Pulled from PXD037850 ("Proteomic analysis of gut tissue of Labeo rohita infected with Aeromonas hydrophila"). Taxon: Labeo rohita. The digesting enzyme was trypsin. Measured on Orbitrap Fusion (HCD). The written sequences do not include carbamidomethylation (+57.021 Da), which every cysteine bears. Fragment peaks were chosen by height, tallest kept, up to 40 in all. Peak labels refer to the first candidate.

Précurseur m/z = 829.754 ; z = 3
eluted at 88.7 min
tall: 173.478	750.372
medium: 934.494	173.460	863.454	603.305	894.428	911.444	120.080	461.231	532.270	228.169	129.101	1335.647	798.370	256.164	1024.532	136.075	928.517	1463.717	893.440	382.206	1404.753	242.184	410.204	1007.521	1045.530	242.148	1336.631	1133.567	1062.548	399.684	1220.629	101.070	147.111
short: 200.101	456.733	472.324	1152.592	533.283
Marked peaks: a1 at 101.07; F immonium at 120.08; y1-H2O at 129.10; y1 at 147.11; int. AQ at 200.10; int. IQ at 242.15; b4-NH3 at 410.20; y4 at 461.23; y5 at 532.27; y6 at 603.31; y7 at 750.37; b7 at 798.37; y8 at 863.45; b8-H2O at 893.44; b8-NH3 at 894.43; b8 at 911.44; y9 at 934.49; b9-NH3 at 1007.52; b9 at 1024.53; y10-NH3 at 1045.53; y10 at 1062.55; b10 at 1152.59; y13 at 1335.65; b12-H2O at 1336.63; y14 at 1463.72
Leading candidate: QQGIQENLIQSDAQALFAAGEQK - 99%
Formula: C106H171N31O38
Theoretical neutral mass: 2486.2401 Da
Intensity explained: 61%
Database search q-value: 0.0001
Measured neutral mass: 2486.240 Da
Order not shown by the fragments: Q1-N7, S11-A13, G20-Q22